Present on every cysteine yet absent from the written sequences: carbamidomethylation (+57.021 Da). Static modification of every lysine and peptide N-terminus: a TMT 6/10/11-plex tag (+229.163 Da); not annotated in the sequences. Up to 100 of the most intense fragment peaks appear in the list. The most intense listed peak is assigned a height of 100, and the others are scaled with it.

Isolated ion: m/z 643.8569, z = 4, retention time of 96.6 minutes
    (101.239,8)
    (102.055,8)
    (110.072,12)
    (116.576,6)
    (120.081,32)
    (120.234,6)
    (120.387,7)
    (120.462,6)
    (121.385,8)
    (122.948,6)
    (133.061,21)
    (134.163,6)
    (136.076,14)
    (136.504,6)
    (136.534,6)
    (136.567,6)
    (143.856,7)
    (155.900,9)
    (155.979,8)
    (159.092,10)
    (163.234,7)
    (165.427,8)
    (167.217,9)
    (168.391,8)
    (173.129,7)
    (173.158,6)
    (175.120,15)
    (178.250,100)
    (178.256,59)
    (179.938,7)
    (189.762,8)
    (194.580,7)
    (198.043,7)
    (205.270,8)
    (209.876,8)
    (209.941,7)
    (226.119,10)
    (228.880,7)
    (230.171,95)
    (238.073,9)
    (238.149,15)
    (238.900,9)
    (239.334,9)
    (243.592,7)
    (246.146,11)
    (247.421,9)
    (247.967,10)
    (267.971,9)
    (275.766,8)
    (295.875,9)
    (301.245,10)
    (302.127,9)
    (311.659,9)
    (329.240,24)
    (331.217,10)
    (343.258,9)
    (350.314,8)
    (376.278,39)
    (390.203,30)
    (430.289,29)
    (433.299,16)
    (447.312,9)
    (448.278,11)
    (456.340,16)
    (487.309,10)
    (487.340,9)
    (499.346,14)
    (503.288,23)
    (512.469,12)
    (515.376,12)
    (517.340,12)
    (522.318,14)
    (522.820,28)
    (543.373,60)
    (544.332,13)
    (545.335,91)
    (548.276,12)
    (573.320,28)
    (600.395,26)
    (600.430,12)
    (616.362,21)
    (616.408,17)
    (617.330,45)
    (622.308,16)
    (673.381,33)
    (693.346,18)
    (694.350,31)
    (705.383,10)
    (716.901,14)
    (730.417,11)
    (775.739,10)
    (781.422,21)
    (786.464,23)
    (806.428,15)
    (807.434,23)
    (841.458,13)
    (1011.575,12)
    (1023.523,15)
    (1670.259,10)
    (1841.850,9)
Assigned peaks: 175.120 [y1], 673.381 [y5], 786.464 [y6], 1011.575 [y8], 390.203 [b1], 503.288 [b2], 617.330 [b3], 730.417 [b4], 716.901 [b8(2+)], 781.422 [b9(2+)], 102.055 [immonium E], 159.092 [immonium W], 230.171 [tag ion]
Candidate peptides:
  CINLSEEKEPQIWQAIR (0.90)
Modifications: only the fixed ones; Formula: C108[13C]8H188N28[15N]2O33S; Mass error: +3.9 ppm; Bond coverage: 9 of 16; Precursor neutral mass: 2571.398 Da

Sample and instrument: In terms of species, the sample is from Desulfitobacterium hafniense DCB-2. Desulfitobacterium hafniense strain DCB-2 was grown in six conditions (pyruvate fermentation and five respiratory combinations of electron donors: pyruvate, lactate, H2; and acceptors: fumarate, the organohalide 3-chloro-4-hydroxyphenylacetate) to identify proteins linked to each energy metabolism. Triplicate cultures (18 samples) were split over two TMT10plex sets with a pooled bridge channel, each set fractionated into 12 OFF-Gel fractions. The sample: strain: DCB-2; material: cells; extract: OFF-Gel peptide fraction; fraction: 03. The proteins had been digested by trypsin. These are HCD spectra acquired on Orbitrap Fusion Lumos.